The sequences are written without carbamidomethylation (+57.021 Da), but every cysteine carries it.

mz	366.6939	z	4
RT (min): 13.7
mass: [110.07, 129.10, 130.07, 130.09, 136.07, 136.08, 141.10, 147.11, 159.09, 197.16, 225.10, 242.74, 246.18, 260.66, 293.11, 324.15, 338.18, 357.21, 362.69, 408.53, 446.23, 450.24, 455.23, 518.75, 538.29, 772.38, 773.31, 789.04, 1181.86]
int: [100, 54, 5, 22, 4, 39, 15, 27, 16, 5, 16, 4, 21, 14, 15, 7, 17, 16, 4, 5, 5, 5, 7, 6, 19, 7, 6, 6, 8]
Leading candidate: KLWHSHHYEVK
Confidence: high
Lower-ranked matches: -
Modified residues: none | Precursor error: -0.3 ppm | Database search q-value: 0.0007 | Species: Acanthamoeba castellanii | Observed mass: 1462.746 Da | Order not shown by the fragments: K1-W3, H4-H6, Y8-E9
Labelled peaks: [(110.07, "immonium H"), (129.10, "y1-H2O"), (130.09, "y1-NH3"), (136.08, "immonium Y"), (147.11, "y1"), (159.09, "immonium W"), (225.10, "int HS"), (246.18, "y2"), (293.11, "int YE"), (324.15, "int WH"), (338.18, "y5++"), (357.21, "y3-H2O"), (455.23, "b7-NH3++"), (518.75, "y8++"), (538.29, "y4")]

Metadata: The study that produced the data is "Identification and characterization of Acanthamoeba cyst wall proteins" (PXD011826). The sample was sourced from Acanthamoeba castellanii str. Neff. Conditions of this sample: strain: Neff; material: purified mature cyst walls. Cleaved with trypsin.